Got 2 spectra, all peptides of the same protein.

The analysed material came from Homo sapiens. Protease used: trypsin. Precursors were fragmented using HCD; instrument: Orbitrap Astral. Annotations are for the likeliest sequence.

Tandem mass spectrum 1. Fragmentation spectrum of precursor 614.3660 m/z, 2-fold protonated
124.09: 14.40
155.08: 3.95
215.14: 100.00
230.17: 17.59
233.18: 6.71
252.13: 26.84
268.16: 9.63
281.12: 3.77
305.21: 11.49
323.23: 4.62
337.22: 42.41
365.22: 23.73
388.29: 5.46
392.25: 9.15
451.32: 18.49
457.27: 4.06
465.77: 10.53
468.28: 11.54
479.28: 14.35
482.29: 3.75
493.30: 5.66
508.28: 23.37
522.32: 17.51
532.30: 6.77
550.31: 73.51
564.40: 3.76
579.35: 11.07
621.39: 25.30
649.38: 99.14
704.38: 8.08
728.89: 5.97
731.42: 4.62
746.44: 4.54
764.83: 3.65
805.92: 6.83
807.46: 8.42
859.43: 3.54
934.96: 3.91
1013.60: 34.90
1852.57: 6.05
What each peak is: {"215.14": "y2+", "482.29": "y5+", "579.35": "y6+", "392.25": "b1+", "479.28": "b2+", "550.31": "b3+", "649.38": "b4+", "746.44": "b5+", "1013.60": "b8+", "532.30": "b3-H2O+", "522.32": "a3+", "621.39": "a4+", "155.08": "internal-PG", "252.13": "internal-PPG", "268.16": "internal-AVP", "365.22": "internal-AVPP", "305.21": "tag ion"}
Putative peptide: (tmtpro)-SSAVPPGLPV (confidence 0.99)

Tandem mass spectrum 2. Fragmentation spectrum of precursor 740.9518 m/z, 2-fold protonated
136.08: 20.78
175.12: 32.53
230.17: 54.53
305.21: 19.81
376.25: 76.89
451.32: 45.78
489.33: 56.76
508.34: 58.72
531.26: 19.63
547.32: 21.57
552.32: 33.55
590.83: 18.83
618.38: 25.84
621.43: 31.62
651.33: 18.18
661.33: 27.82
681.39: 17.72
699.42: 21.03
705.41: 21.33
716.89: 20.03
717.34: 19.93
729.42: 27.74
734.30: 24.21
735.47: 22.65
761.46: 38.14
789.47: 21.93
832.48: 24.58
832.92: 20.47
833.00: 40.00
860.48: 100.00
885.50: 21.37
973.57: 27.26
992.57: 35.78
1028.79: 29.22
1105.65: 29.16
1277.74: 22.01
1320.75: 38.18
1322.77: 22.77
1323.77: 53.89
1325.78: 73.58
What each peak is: {"451.32": "y1+", "508.34": "y2+", "621.43": "y3+", "735.47": "y4+", "992.57": "y6+", "1105.65": "y7+", "376.25": "b1+", "489.33": "b2+", "618.38": "b3+", "860.48": "b5+", "973.57": "b6+", "729.42": "b4-NH3+", "832.48": "a5+", "305.21": "tag ion"}
Putative peptide: (tmtpro)-AIEQNLGK(tmtpro) (confidence 0.99)

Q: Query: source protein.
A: Microtubule-associated protein 1B (MAP1B, P46821).